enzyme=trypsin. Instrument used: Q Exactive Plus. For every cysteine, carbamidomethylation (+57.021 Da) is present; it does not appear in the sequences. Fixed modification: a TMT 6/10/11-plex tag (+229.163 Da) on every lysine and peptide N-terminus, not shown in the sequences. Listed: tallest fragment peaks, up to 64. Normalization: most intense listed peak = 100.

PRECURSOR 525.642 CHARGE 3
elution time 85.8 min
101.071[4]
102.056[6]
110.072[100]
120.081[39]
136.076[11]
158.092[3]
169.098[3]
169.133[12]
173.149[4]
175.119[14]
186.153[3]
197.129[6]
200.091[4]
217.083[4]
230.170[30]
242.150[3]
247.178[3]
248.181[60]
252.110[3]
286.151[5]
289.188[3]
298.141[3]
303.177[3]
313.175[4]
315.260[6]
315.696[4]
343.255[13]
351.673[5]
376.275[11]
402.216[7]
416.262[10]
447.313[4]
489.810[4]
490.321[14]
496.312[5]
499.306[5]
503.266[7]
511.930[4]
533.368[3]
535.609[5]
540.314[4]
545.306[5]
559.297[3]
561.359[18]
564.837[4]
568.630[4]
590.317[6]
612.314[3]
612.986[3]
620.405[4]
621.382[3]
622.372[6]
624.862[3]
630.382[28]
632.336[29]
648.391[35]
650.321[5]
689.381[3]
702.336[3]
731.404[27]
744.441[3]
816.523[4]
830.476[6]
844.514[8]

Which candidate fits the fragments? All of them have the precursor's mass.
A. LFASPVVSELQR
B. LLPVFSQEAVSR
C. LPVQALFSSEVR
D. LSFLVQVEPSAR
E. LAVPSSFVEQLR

Best fit: A
Matched b and y ions per candidate: 12 for A, 2 for B, 2 for C, 2 for D and 4 for E.

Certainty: 99%
Identified fragments:
mz,ion
101.071,imm(Q)
102.056,imm(E)
120.081,imm(F)
158.092,y1-NH3
169.133,PV-CO internal
175.119,y1
197.129,PV internal
217.083,SE internal
230.170,intact tag
242.150,LQ internal
286.151,y2-NH3
303.177,y2
315.260,a1
343.255,b1
416.262,y3
490.321,b2
533.368,a3
545.306,y4
561.359,b3
630.382,b4-H2O
632.336,y5
648.391,b4
731.404,y6
816.523,a6
830.476,y7
844.514,b6